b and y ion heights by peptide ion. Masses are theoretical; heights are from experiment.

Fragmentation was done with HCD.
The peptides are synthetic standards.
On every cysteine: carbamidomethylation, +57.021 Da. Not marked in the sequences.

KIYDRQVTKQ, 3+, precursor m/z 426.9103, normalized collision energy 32
147.076(1000) = y1
242.186(50) = b2
275.171(252) = y2
376.219(114) = y3
380.227(66) = y6^2+
402.722(38) = b6^2+
437.741(82) = y7^2+
452.256(33) = b7^2+
502.780(79) = b8^2+
519.272(518) = y8^2+
520.277(86) = b4
575.814(400) = y9^2+
759.447(38) = y6
804.436(41) = b6
874.474(118) = y7
903.505(39) = b7
1004.552(347) = b8
1037.537(71) = y8

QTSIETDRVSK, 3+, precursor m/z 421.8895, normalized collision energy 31
147.113(226) = y1
230.114(55) = b2
234.145(153) = y2
245.161(107) = y4^2+
302.674(43) = y5^2+
333.213(34) = y3
353.198(398) = y6^2+
417.719(1000) = y7^2+
430.230(6) = b4
474.261(370) = y8^2+
489.314(143) = y4
515.762(7) = b9^2+
517.777(530) = y9^2+
559.272(312) = b5
559.278(312) = b10^2+
568.301(96) = y10^2+
604.341(182) = y5
660.320(18) = b6
705.389(557) = y6
834.432(653) = y7
947.516(37) = y8
1034.548(18) = y9

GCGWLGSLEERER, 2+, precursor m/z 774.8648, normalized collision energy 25
175.119(1000) = y1
218.059(117) = b2
304.162(118) = y2
460.263(540) = y3
461.160(351) = b4
488.246(117) = y8^2+
544.788(110) = y9^2+
574.244(260) = b5
589.305(674) = y4
637.828(150) = y10^2+
666.339(451) = y11^2+
746.354(222) = y12^2+
831.432(108) = y6
960.424(299) = b9
975.485(273) = y8
1088.569(179) = y9
1374.611(585) = b12